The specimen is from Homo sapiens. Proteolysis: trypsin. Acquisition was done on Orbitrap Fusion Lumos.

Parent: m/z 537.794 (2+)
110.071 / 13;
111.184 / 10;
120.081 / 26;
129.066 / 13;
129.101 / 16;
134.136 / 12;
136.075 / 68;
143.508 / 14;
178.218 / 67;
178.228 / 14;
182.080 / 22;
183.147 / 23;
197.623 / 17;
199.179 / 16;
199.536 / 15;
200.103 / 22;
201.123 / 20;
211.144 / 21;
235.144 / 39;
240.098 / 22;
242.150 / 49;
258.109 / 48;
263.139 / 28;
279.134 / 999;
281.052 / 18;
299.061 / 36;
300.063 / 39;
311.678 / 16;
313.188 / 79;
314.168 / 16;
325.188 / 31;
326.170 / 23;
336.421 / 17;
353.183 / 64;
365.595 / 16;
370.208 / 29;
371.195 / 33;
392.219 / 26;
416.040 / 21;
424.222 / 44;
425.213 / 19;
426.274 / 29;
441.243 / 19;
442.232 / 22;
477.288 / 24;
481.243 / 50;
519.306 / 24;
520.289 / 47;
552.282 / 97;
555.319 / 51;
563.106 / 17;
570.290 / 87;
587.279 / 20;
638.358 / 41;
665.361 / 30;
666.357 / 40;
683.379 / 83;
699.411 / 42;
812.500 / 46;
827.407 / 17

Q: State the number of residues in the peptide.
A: A total of 9 residues.

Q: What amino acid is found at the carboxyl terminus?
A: That is tyrosine (Y).

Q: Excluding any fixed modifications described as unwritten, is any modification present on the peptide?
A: None to report.

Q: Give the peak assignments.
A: 136.075: imm(Y) | 182.080: y1 | 200.103: internal-QA | 211.144: internal-IP | 240.098: b2-H2O | 242.150: internal-QL | 258.109: b2 | 279.134: y2 | 313.188: internal-LQA | 353.183: b3-H2O | 370.208: internal-QLQ | 371.195: b3 | 392.219: y3 | 426.274: internal-LQAL | 481.243: b4-H2O | 552.282: b5-H2O | 570.290: b5 | 665.361: b6-H2O | 666.357: b6-NH3 | 683.379: b6

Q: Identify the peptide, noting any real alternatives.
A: EQLQALIPY
Certainty: secure

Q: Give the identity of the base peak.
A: The ion y2 accounts for m/z 279.134: the last 2 residues (PY), charge 1+.

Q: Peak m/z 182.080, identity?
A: The peak at m/z 182.080 is the ion y1, which here means the last residue (Y), charge 1+.

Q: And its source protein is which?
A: Atlastin-3 (ATL3, Q6DD88), residues 291 to 299.